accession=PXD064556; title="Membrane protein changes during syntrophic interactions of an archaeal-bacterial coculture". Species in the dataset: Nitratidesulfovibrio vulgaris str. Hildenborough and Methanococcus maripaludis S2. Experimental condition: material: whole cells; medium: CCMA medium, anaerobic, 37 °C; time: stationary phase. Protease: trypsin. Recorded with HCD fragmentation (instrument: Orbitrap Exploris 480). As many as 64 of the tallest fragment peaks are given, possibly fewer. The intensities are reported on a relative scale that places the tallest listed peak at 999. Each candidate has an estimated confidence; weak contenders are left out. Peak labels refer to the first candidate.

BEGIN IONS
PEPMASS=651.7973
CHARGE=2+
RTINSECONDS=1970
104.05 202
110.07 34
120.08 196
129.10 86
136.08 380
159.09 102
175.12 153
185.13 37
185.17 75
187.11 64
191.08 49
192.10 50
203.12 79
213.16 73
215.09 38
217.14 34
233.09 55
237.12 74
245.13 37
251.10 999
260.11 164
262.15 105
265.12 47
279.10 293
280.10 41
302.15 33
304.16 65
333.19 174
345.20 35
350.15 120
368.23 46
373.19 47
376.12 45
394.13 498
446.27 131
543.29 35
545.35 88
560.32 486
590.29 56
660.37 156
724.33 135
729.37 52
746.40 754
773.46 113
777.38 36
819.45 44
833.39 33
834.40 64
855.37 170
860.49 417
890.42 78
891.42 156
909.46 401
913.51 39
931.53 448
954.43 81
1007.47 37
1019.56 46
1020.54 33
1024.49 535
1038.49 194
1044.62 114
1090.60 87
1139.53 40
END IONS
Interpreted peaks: 136.08 immonium Y; 159.09 immonium W; 175.12 y1; 185.13 int(LA); 251.10 a2; 262.15 y2; 279.10 b2; 333.19 y3; 376.12 b3-H2O; 394.13 b3; 446.27 y4; 543.29 y5-NH3; 560.32 y5; 729.37 y6-NH3; 746.40 y6; 909.46 y7; 1007.47 y8-NH3; 1024.49 y8
Best candidate: DYDYWNLASR - 0.99
Modified residues: none | Theoretical neutral mass: 1301.5677 Da | Intensity explained: 54% | Organism: Nitratidesulfovibrio vulgaris | Observed mass: 1301.580 Da | Residues whose order the peaks leave open: D1-Y2